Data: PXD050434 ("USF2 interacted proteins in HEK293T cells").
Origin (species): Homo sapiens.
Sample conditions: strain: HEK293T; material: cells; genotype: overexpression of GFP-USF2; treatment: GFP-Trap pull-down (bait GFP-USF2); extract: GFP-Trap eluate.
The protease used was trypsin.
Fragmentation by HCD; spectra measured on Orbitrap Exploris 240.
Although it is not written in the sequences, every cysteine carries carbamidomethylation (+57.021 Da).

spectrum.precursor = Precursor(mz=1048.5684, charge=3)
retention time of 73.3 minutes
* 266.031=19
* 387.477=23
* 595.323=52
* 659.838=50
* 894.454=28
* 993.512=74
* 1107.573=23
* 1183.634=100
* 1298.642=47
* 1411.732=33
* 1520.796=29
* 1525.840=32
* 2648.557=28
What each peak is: 1183.634 = y11, 1298.642 = y12, 1411.732 = y13, 894.454 = b8, 993.512 = b9, 1520.796 = b14, 595.323 = b11-H2O²⁺, 659.838 = b12-H2O²⁺
First choice: [Gln->pyro-Glu]-QQHYLAGLVLTELAVILDPDAEGLFGLHK, probability 60%